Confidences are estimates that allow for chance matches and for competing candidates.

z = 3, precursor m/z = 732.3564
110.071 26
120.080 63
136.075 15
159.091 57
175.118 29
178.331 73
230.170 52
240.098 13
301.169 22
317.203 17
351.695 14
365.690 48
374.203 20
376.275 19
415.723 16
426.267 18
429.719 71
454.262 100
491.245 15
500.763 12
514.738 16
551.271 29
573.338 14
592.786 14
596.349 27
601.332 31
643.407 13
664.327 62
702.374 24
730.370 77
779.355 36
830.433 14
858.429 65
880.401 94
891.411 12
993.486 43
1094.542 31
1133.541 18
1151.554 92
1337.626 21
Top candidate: [+229.1629]-SHFEQWGTLTDC[+57.0215]VVMR
Assignment confidence: 99%
Molecular formula: C93[13C]4H148N25[15N]O28S2
Calculated monoisotopic mass: 2194.0502 Da
Precursor mass error: -1.3 ppm
Explained intensity: 81%
Bond coverage: 12 of 15
Measured neutral mass: 2194.047 Da
Order not fixed by the main ion series: C12-M15
Fragment assignments:
454.262,b2
880.401,y7
1151.554,y10
730.370,b4
429.719,b5++
858.429,b5
120.080,imm. F
664.327,y5
159.091,imm. W
230.170,whole tag
365.690,b4++
993.486,y8
779.355,y6
1094.542,y9
601.332,b3
175.118,y1
551.271,b7++
110.071,imm. H
702.374,a4
301.169,b3++
1337.626,y11
1133.541,y10-H2O
426.267,a2
317.203,b1
830.433,a5
573.338,a3
592.786,b8-H2O++

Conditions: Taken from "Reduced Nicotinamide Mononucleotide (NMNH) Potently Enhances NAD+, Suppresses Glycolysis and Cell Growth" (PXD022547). The analysed material came from Homo sapiens. Conditions of this sample: material: cultured cells. For digestion, trypsin was used. Instrument: Orbitrap Fusion Lumos; fragmentation: HCD.